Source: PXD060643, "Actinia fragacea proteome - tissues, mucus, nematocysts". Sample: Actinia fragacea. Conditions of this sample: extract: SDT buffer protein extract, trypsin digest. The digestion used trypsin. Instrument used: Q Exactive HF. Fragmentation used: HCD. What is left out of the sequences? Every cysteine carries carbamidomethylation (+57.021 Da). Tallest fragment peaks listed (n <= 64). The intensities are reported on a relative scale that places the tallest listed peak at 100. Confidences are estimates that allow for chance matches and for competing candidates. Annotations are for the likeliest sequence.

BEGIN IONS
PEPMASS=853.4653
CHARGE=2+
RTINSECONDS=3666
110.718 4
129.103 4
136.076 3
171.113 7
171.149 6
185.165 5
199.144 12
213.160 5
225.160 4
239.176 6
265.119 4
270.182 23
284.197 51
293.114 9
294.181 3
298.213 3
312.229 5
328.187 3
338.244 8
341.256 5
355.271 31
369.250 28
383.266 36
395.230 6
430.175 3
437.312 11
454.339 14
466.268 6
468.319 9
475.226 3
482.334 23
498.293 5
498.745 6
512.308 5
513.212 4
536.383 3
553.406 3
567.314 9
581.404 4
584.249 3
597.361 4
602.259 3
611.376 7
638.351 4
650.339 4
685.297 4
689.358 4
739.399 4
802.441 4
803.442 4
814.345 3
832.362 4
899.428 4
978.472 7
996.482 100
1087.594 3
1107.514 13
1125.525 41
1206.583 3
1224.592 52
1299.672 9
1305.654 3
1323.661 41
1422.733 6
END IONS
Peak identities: 294.181 = y2 +FK | 395.230 = y3 +T | 466.268 = y4 +A | 567.314 = y5 +T | 638.351 = y6 +A | 739.399 = y7 +T | 899.428 = y8 +C | 996.482 = y9 +P | 498.745 = y9(2+) | 1125.525 = y10 +E | 1224.592 = y11 +V | 1323.661 = y12 +V | 1422.733 = y13 +V | 171.113 = b2 +LG | 284.197 = b3 +L | 383.266 = b4 +V | 482.334 = b5 +V | 581.404 = b6 +V | 129.103 = y1-H2O | 978.472 = y9-H2O | 1107.514 = y10-H2O | 1206.583 = y11-H2O | 1305.654 = y12-H2O | 355.271 = a4 | 454.339 = a5 | 553.406 = a6 | 171.149 = internal VV-CO | 185.165 = internal LV-CO | 199.144 = internal VV | 213.160 = internal LV | 270.182 = internal GLV | 298.213 = internal VVV | 312.229 = internal LVV | 328.187 = internal VVE | 369.250 = internal GLVV | 430.175 = internal PCTA | 602.259 = internal PCTATA
Proposed peptide: LGLVVVEPCTATATFK, 0.99
Molecular formula: C77H128N18O23S; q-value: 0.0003; From protein: Uncharacterized protein ZK1073.1-like (LOC116302426, A0A6P8IKT5); Protein positions: 141-156; Measured neutral mass: 1704.916 Da; Termini: one end was not made by the enzyme; Order taken from the database: L1-G2, F15-K16